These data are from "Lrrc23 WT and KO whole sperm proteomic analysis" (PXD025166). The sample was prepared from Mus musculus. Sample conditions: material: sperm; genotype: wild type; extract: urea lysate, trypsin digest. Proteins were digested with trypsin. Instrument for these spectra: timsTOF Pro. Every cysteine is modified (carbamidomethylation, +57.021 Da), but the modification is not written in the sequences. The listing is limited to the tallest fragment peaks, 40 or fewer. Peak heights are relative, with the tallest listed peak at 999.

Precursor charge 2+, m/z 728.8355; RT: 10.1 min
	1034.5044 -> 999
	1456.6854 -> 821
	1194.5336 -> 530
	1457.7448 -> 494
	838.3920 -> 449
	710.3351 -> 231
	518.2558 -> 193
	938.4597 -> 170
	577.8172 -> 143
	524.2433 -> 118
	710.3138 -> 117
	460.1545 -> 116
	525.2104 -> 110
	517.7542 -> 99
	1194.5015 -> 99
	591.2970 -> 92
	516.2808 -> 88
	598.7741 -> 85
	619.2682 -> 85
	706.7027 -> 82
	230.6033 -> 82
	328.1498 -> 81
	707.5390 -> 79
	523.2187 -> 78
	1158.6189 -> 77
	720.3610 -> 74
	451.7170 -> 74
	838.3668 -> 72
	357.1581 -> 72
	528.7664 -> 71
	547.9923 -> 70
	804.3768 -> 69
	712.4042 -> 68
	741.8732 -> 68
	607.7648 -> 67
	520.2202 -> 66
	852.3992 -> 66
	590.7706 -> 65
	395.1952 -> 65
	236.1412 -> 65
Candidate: VYCPVQWEYGR
Probability correct: 99%
Calculated monoisotopic mass: 1455.6605 Da
Matched intensity: 36%
Bond coverage: 5 of 10
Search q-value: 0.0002
Taxon: Mus musculus
Precursor neutral mass: 1455.656 Da
Stretches of unproven order: V1-Y2, Q6-W7, E8-R11
Peaks accounted for: y8 = 1034.5044; y9 = 1194.5336; y6 = 838.3920; y4 = 524.2433; y8 2+ = 517.7542; internal CPV = 357.1581; b4 = 520.2202